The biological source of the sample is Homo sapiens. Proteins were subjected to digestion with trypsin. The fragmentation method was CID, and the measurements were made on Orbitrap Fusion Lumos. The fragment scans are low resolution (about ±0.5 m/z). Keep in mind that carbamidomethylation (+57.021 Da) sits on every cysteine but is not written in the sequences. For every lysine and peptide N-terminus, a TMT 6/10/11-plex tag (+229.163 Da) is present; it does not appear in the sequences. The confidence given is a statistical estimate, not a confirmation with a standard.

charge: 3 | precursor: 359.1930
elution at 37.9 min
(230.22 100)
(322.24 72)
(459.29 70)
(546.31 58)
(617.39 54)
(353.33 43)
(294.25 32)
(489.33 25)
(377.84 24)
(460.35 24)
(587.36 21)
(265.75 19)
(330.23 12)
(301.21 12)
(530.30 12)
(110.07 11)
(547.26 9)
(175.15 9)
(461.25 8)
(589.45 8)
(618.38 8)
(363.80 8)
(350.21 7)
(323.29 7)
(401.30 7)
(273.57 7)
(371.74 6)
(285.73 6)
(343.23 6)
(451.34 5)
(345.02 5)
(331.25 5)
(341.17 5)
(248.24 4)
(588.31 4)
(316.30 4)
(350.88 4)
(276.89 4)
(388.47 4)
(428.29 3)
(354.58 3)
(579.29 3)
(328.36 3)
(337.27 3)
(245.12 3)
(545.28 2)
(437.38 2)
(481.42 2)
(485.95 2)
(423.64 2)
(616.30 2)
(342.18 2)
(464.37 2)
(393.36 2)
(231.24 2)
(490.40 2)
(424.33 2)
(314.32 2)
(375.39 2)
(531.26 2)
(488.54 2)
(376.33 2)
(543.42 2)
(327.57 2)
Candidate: AGMGAHFR
Estimated probability: 99%
Modified residues: only the fixed ones | Monoisotopic mass: 1074.5596 Da | Precursor error: -2.2 ppm | Share of listed intensity explained: 79% | Bond coverage: 6 of 7 | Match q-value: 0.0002 | From protein: rRNA methyltransferase 3, mitochondrial (MRM3, Q9HC36) | Residues: 255-262 | Precursor neutral mass: 1074.557 Da
Peak identities: 110.07 (Imm-H); 175.15 (y1); 230.22 (y3 2+); 265.75 (y4 2+); 294.25 (y5 2+); 301.21 (b1); 322.24 (y2); 330.23 (a2); 353.33 (precursor-H2O 3+); 377.84 (b6 2+); 459.29 (y3); 460.35 (y3 iso1); 489.33 (b3); 490.40 (b3 iso1); 530.30 (y4); 531.26 (y4 iso1); 546.31 (b4); 547.26 (b4 iso1); 587.36 (y5); 588.31 (y5 iso1); 617.39 (b5); 618.38 (b5 iso1)